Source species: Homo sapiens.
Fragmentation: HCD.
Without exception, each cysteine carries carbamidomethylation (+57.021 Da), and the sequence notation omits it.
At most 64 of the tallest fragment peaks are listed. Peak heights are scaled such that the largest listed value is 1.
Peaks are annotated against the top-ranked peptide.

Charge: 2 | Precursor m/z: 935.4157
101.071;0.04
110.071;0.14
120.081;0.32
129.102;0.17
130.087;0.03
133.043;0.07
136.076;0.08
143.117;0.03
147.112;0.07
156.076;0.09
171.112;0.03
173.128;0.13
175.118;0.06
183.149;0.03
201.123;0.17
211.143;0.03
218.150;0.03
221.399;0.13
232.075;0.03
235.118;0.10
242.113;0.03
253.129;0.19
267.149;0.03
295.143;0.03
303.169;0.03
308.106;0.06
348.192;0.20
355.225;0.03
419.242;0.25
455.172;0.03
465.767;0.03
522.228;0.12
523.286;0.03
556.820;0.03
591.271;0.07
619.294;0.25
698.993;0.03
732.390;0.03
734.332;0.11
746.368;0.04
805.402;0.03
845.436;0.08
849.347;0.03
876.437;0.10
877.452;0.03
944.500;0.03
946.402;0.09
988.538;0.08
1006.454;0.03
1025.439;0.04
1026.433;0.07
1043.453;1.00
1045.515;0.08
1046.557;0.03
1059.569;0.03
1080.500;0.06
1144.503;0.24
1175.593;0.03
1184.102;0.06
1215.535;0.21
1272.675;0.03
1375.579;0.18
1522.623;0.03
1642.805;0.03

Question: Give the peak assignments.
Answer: 120.081 -> immonium F, 133.043 -> immonium C(cam), 173.128 -> a2, 175.118 -> y1, 201.123 -> b2, 232.075 -> int. CA, 267.149 -> int. FF-CO, 295.143 -> int. FF, 308.106 -> int. FC, 348.192 -> b3, 455.172 -> int. FFC, 522.228 -> y9^2, 619.294 -> y5, 734.332 -> y6, 849.347 -> y7, 946.402 -> y8, 1025.439 -> y9-H2O, 1026.433 -> y9-NH3, 1043.453 -> y9, 1144.503 -> y10, 1215.535 -> y11, 1375.579 -> y12, 1522.623 -> y13

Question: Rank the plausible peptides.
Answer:
* SIFFCATPPDDGNLCR [very strong]

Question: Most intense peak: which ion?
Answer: The annotation at m/z 1043.453 is y9, which stands for the last 9 residues (PPDDGNLCR), charge 1+.